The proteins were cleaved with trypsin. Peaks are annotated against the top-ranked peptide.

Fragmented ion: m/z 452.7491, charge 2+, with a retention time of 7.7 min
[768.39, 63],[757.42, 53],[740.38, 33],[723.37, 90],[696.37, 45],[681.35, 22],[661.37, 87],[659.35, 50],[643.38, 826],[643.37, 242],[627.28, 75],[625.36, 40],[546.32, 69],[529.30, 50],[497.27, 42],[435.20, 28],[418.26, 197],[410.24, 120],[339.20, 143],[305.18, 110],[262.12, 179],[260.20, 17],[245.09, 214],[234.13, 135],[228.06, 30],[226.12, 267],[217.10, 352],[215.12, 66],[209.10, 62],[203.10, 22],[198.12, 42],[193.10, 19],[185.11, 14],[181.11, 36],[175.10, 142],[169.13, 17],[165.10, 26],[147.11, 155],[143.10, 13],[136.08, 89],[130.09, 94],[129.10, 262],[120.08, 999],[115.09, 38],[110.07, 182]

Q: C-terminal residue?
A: Lysine, symbol K.

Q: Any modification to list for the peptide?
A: The answer is no.

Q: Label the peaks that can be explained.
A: y1+ +K 147.11, y3+ +AS 305.18, y4+ +I 418.26, y5+ +Q 546.32, y6+ +P 643.38, y7+ +N 757.42, b2+ +FN 262.12, y1-NH3+ 130.09, y5-NH3+ 529.30, y6-H2O+ 625.36, b2-NH3+ 245.09, b7-H2O+ 740.38, int. PQ-CO 198.12, int. PQ 226.12, int. PQI 339.20, int. PQIA 410.24, int. PQIAS 497.27, Imm-F 120.08

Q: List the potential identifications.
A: FNPQIASK, probability 99%

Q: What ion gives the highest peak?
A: The peak at m/z 120.08 is Imm-F: the immonium ion of phenylalanine.

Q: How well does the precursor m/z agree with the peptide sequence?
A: m/z calculated: 452.7480. Resulting error: +2.5 ppm.

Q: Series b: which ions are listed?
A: b2.